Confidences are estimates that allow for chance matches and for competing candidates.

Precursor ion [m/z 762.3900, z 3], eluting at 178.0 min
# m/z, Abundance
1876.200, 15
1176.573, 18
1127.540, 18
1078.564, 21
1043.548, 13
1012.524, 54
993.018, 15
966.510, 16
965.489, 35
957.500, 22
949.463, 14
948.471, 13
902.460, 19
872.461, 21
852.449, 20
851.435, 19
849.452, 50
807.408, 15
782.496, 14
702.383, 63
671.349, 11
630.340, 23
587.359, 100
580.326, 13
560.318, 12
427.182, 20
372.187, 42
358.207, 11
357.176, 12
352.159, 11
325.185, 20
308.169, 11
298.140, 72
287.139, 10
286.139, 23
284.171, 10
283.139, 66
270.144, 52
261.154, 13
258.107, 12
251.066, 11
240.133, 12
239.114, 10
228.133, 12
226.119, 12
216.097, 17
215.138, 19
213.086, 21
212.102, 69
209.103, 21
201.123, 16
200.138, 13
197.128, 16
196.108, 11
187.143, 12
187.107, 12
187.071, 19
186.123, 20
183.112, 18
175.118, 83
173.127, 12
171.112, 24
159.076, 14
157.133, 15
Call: DGKALERFLQDYFDGNLKR
Reliability: 90%
Elemental formula: C102H157N29O31
Calculated monoisotopic mass: 2284.1600 Da
Explained intensity: 36%
Bonds covered: 8 of 18
Protein's organism: Homo sapiens
Precursor neutral mass: 2284.148 Da
Residues the ladder does not order: D1-K3, L5-Q10, G15-K18
Explained peaks:
587.359 y5
175.118 y1
283.139 b3-H2O
702.383 y6
1012.524 y8
849.452 y7
372.187 b4
957.500 y15^2
1127.540 y9
993.018 y16^2
200.138 y3-NH3^2
357.176 LQD internal

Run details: Sampled organism(s): Homo sapiens. Conditions of this sample: material: colon mucosa biopsy (sigmoid); clinical group: ulcerative colitis (non-inflamed tissue); method: nanoLC C18, Q Exactive Plus, positive DDA, label-free. Peptides were produced with trypsin as the protease. Tandem mass spectra were obtained by HCD.